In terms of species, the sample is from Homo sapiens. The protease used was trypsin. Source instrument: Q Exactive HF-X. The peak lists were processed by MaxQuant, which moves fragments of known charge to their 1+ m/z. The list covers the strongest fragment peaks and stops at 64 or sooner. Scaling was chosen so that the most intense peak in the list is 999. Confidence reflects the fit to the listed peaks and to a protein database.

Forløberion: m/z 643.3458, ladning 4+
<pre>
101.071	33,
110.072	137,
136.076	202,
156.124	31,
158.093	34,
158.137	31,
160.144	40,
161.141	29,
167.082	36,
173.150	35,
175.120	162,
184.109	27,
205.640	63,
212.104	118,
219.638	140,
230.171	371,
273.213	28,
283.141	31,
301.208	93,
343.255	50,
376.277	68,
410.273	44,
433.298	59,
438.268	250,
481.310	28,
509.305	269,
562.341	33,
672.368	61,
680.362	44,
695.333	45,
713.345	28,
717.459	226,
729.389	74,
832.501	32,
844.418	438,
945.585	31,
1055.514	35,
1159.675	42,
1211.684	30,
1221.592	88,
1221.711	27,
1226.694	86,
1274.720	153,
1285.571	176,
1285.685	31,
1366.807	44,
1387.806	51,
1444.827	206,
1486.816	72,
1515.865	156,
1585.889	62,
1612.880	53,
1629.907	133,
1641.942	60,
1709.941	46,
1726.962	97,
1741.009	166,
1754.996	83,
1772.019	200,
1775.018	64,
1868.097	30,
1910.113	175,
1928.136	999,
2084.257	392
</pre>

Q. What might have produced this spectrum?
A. (+229.16)-AHAYGDPNAGLNSQLHYK(+229.16)R
Est. probability: 0.99

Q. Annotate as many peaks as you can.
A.
175.120  y1
832.501  y4
945.585  y5
1274.720  y8
1387.806  y9
1444.827  y10
1515.865  y11
1629.907  y12
1726.962  y13
301.208  b1
438.268  b2
219.638  b2++
509.305  b3
672.368  b4
729.389  b5
844.418  b6
1055.514  b8
158.093  y1-NH3
1612.880  y12-NH3
1709.941  y13-NH3
273.213  a1
410.273  a2
481.310  a3
1285.685  precursor++
184.109  PN-CO internal
212.104  PN internal
283.141  PNA internal
101.071  immonium Q
110.072  immonium H
136.076  immonium Y
230.171  cleaved tag

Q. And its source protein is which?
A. Transcription factor 20 (TCF20, Q9UGU0), residues 1069 to 1087.

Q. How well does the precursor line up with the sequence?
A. Against the calculated m/z of 643.3462, the error is -0.6 ppm.